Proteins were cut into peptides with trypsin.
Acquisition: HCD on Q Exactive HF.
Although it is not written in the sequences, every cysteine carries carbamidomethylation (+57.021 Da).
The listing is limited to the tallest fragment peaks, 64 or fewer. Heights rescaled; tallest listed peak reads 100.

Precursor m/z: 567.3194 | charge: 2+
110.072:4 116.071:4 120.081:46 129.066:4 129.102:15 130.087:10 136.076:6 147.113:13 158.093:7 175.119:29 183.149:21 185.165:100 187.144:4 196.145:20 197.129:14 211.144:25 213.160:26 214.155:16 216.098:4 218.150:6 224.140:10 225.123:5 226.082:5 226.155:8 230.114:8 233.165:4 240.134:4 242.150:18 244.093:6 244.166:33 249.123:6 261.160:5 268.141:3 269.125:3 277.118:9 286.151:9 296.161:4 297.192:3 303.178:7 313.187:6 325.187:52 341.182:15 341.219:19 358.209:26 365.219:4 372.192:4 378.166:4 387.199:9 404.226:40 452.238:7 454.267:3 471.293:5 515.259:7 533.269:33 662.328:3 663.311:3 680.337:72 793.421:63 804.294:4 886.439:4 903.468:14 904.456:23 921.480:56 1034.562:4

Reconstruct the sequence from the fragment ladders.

Given a precursor m/z of 567.3194 and a charge of 2+, the neutral mass equals 1132.624 Da.

We read the y series from the C-terminus, starting from water plus a proton (19.018):
y1 175.119: +156.101 = R
y2 303.178: +128.059 = Q
y3 404.226: +101.048 = T
y4 533.269: +129.043 = E
y5 680.337: +147.068 = F
y6 793.421: +113.084 = L/I
y7 921.480: +128.059 = Q
y8 1034.562: +113.082 = L/I
From the last y ion to the intact peptide (MH+): 99.07 = V

b ladder (N-terminus first), start = proton (1.007):
b2 213.160: +212.153 = a gap, perhaps L/I + V
b3 341.219: +128.059 = Q

Match = VIQLFETQR, mass (calc.) = 1132.624 Da. Telling L from I takes more than these masses.

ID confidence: almost certain, 99%
Identified fragments: 120.08 is Imm-F, 158.09 is y1-NH3, 175.12 is y1, 185.17 is a2, 213.16 is b2, 214.16 is internal-IQ-CO, 230.11 is internal-TQ, 233.17 is internal-LF-CO, 242.15 is internal-IQ, 249.12 is internal-FE-CO, 261.16 is internal-LF, 277.12 is internal-FE, 286.15 is y2-NH3, 303.18 is y2, 341.22 is b3, 378.17 is internal-FET, 387.20 is y3-NH3, 404.23 is y3, 452.24 is y7-H2O^2+, 515.26 is y4-H2O, 533.27 is y4, 662.33 is y5-H2O, 663.31 is y5-NH3, 680.34 is y5, 793.42 is y6, 903.47 is y7-H2O, 904.46 is y7-NH3, 921.48 is y7, 1034.56 is y8